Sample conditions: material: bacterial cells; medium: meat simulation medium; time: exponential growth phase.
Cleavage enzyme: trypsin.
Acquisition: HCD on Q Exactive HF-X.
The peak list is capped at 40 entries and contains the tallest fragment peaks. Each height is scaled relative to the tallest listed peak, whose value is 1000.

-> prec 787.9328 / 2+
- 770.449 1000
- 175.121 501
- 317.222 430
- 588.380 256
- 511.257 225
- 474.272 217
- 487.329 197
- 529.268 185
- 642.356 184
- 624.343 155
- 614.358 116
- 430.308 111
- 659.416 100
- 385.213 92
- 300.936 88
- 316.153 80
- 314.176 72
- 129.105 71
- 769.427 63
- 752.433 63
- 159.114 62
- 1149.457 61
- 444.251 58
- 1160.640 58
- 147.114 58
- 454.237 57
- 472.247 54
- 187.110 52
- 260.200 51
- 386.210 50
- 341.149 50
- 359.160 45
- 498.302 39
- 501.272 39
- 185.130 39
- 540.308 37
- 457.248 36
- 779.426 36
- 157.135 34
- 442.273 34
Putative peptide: SVEVDQTLTGNGVKK (highly likely)
Mods: none | Theoretical neutral mass: 1573.8312 Da | Mass error: +12.6 ppm | Matched intensity: 6% | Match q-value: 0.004 | Source protein: Aldehyde-alcohol dehydrogenase (adhE, A0AB35G039) | Species: Leuconostoc gelidum | Neutral mass: 1573.851 Da
What each peak is:
b3: 316.153
a2: 159.114
y11: 1160.640
y1: 147.114
b2: 187.110